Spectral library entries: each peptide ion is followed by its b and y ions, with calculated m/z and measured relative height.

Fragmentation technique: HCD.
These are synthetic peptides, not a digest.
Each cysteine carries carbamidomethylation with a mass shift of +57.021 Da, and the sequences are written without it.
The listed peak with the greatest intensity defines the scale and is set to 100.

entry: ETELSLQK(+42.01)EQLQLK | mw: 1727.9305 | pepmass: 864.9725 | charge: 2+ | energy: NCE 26
mass | intensity | Ion
147.113 | 23.00 | y1
231.098 | 16.00 | b2
260.197 | 37.99 | y2
360.140 | 60.99 | b3
388.255 | 36.01 | y3
473.224 | 16.00 | b4
501.340 | 34.01 | y4
528.806 | 9.00 | y8²⁺
560.256 | 15.00 | b5
585.348 | 10.00 | y9²⁺
628.864 | 7.00 | y10²⁺
629.398 | 34.01 | y5
673.340 | 8.00 | b6
685.406 | 13.00 | y11²⁺
749.927 | 5.00 | y12²⁺
758.441 | 58.01 | y6
800.451 | 2.00 | y13²⁺
801.399 | 7.00 | b7
928.546 | 77.98 | y7
971.504 | 9.00 | b8
1056.605 | 77.98 | y8
1100.547 | 4.00 | b9
1169.689 | 56.01 | y9
1228.606 | 4.00 | b10
1256.721 | 100.00 | y10
1341.690 | 5.00 | b11
1369.805 | 18.01 | y11
1469.748 | 2.00 | b12
1498.848 | 5.00 | y12
1582.832 | 2.00 | b13
//

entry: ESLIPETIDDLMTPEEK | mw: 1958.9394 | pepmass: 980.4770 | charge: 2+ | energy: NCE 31
mass | intensity | Ion
147.113 | 2.47 | y1
217.082 | 22.22 | b2
276.155 | 7.41 | y2
330.166 | 100.00 | b3
405.198 | 1.23 | y3
443.250 | 12.35 | b4
502.251 | 51.86 | y4
603.298 | 22.22 | y5
734.339 | 12.35 | y6
759.356 | 40.75 | y13²⁺
815.898 | 4.94 | y14²⁺
847.423 | 12.35 | y7
962.450 | 12.35 | y8
1077.477 | 16.05 | y9
1190.561 | 8.64 | y10
1291.609 | 14.82 | y11
1420.651 | 4.94 | y12
1517.704 | 98.78 | y13
//

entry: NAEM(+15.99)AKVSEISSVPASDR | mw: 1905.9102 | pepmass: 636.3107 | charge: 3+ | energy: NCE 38
mass | intensity | Ion
175.119 | 18.99 | y1
273.138 | 12.00 | y5²⁺
290.146 | 1.00 | y2
377.178 | 6.00 | y3
448.215 | 13.00 | y4
545.268 | 100.00 | y5
644.336 | 7.00 | y6
661.297 | 4.00 | b6
731.368 | 15.00 | y7
760.366 | 5.00 | b7
818.400 | 25.00 | y8
847.398 | 1.00 | b8
931.484 | 5.00 | y9
976.440 | 6.00 | b9
1060.527 | 1.00 | y10
1089.525 | 1.00 | b10
1147.559 | 3.00 | y11
1246.627 | 2.00 | y12
//

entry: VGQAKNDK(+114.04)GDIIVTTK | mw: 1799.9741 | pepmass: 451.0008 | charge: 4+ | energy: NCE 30
mass | intensity | Ion
147.113 | 21.00 | y1
157.097 | 12.00 | b2
224.642 | 8.00 | y4²⁺
248.160 | 37.01 | y2
281.184 | 4.00 | y5²⁺
285.156 | 11.00 | b3
349.208 | 68.02 | y3
356.193 | 7.00 | b4
448.277 | 100.00 | y4
561.361 | 35.01 | y5
564.276 | 26.00 | b10²⁺
620.818 | 21.00 | b11²⁺
674.445 | 7.00 | y6
713.358 | 7.00 | b7
758.920 | 15.00 | y13²⁺
789.472 | 4.00 | y7
846.493 | 8.00 | y8
955.496 | 3.00 | b8
1127.544 | 4.00 | b10
//